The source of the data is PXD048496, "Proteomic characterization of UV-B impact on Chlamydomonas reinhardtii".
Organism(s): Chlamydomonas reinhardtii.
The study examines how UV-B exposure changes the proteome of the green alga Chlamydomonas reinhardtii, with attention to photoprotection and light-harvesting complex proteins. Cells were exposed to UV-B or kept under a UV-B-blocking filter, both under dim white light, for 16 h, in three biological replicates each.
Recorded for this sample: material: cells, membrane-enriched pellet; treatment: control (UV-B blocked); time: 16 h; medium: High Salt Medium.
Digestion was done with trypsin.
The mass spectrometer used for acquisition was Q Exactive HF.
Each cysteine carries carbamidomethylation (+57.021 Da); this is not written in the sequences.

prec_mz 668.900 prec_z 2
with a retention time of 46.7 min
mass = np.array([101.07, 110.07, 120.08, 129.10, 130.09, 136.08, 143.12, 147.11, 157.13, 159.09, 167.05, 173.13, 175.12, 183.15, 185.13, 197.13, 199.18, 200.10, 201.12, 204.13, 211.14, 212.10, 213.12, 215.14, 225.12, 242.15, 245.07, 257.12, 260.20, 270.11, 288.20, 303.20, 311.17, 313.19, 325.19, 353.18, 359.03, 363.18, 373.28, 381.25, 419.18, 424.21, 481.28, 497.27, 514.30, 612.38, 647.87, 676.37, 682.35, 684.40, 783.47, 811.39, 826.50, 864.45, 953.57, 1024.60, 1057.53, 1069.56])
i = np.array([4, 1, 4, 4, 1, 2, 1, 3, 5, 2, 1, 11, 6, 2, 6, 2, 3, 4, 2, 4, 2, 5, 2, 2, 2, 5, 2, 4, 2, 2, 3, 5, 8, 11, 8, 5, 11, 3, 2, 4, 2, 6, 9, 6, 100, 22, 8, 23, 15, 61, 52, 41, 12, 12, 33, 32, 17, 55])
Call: ALQAGIVGLPNVGK (confidence 99%)
PTMs: none | Calculated mass: 1335.7874 Da | Bonds covered: 9 of 13 | Protein's organism: Chlamydomonas reinhardtii | Termini: one end was not made by the enzyme | Stretches of unproven order: A1-L2, G5-I6, G8-L9, P10-N11
Peaks accounted for:
- 101.07: Imm-Q
- 129.10: y1-H2O
- 130.09: y1-NH3
- 147.11: y1
- 157.13: a2
- 183.15: int. LP-CO
- 185.13: b2
- 200.10: int. QA
- 204.13: y2
- 211.14: int. LP
- 212.10: int. PN
- 242.15: int. LQ
- 257.12: int. QAG
- 303.20: y3
- 311.17: int. PNV
- 313.19: b3
- 325.19: int. LPN
- 424.21: b5-NH3
- 497.27: y5-NH3
- 514.30: y5
- 684.40: y7
- 783.47: y8
- 953.57: y10
- 1024.60: y11